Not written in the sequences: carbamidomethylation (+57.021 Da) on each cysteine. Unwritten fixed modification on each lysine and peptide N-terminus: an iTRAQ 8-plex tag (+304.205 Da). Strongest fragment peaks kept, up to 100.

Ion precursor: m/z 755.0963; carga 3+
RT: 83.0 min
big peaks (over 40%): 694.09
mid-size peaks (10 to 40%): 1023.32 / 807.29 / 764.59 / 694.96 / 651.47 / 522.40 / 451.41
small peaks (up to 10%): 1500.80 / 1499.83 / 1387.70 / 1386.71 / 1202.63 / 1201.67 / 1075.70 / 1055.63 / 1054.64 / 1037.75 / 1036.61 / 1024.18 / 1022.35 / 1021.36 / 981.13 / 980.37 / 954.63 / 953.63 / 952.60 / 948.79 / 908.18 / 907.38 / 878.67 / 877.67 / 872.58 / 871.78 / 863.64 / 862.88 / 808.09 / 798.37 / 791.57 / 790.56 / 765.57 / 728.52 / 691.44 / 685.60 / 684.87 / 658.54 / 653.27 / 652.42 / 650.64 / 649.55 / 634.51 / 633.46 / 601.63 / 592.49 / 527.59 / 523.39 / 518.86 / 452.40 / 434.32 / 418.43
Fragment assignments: 451.41 is y1+, 522.40 is y2+, 651.47 is y3+, 764.59 is y4+, 877.67 is y5+, 418.43 is b1+, 790.56 is b5+, 953.63 is b6+, 1054.64 is b7+, 1201.67 is b8+, 658.54 is b9++, 1386.71 is b10+, 694.09 is b10++, 1499.83 is b11+, 807.29 is b12++, 633.46 is y3-H2O+, 1036.61 is b7-H2O+, 592.49 is b8-H2O++, 452.40 is y1+ 13C, 523.39 is y2+ 13C, 634.51 is y3-H2O+ 13C, 652.42 is y3+ 13C, 765.57 is y4+ 13C, 791.57 is b5+ 13C, 878.67 is y5+ 13C, 954.63 is b6+ 13C, 1037.75 is b7-H2O+ 13C, 1055.63 is b7+ 13C, 1202.63 is b8+ 13C, 1387.70 is b10+ 13C, 1500.80 is b11+ 13C
Match: LSADVYTFNALIEAK (99%)
Modified residues: only the fixed ones; Elemental formula: C90[13C]14H167N23[15N]2O30; Calculated mass: 2262.2721 Da; Mass error: -2.2 ppm; Share of listed intensity explained: 77%; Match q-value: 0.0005; Observed mass: 2262.267 Da; Order not fixed by the main ion series: S2-V5

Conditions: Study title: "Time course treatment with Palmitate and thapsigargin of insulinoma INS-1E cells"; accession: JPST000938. Sample: Rattus rattus. Sample conditions: material: INS-1E insulinoma cells; strain: INS-1E. Digestion of the proteins employed trypsin. Spectra from LTQ Orbitrap Velos, fragmentation method CID. Low-resolution MS/MS; allow 0.5 m/z on fragment masses.